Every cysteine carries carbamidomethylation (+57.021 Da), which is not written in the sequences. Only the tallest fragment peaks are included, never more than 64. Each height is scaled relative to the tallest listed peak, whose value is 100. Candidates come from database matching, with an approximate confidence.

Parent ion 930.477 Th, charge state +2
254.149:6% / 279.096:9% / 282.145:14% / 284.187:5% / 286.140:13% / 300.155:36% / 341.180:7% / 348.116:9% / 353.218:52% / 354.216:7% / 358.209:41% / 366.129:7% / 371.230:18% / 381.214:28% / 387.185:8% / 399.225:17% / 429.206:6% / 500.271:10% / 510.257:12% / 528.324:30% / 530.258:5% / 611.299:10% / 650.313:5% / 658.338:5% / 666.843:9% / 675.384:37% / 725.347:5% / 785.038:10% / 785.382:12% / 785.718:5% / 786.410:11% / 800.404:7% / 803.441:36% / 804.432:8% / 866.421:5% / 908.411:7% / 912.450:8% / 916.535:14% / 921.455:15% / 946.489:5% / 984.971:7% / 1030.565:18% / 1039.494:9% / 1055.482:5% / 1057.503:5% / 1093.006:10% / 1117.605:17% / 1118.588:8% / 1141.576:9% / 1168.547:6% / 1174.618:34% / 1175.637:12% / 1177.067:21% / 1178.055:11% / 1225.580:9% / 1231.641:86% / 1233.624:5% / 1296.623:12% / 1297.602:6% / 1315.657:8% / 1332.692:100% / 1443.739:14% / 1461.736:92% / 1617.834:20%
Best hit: EIGVETGGSNIQFGINPK (prob. 0.99)
Mods: none
Matched intensity: 71%
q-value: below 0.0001
Source protein: Carbamoyl phosphate synthase large chain (carB, Q1D6Y8)
Species: Myxococcus xanthus
Residues whose order the peaks leave open: E1-I2, G14-I15, N16-K18
Explained peaks:
- y3+ +NPK, 358.209
- y5+ +GI, 528.324
- y6+ +F, 675.384
- y7+ +Q, 803.441
- y8+ +I, 916.535
- y9+ +N, 1030.565
- y10+ +S, 1117.605
- y11+ +G, 1174.618
- y12+ +G, 1231.641
- y13+ +T, 1332.692
- y13++, 666.843
- y14+ +E, 1461.736
- y16+ +GV, 1617.834
- b3+ +EIG, 300.155
- b4+ +V, 399.225
- b11+, 1057.503
- y3-NH3+, 341.180
- y7-NH3+, 786.410
- y13-NH3+, 1315.657
- y13-NH3++, 658.338
- y14-H2O+, 1443.739
- y16-H2O++, 800.404
- b3-H2O+, 282.145
- b4-H2O+, 381.214
- b5-H2O+, 510.257
- b6-H2O+, 611.299
- b8-H2O+, 725.347
- b11-H2O+, 1039.494
- b12-NH3+, 1168.547
- a4+, 371.230
- internal-GVE, 286.140
- internal-GVET, 387.185

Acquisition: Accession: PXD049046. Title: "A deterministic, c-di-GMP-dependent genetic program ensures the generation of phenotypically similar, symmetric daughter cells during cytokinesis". The biological material was derived from Myxococcus xanthus. Recorded for this sample: material: cells; treatment: biotin 100 µM and cephalexin 35 µg/ml; time: 4 h; medium: 1% CTT liquid medium; extract: streptavidin enrichment of biotinylated proteins, on-bead tryptic digest. The enzyme used for digestion was trypsin. MS2 spectra: HCD, acquired on Orbitrap Exploris 480.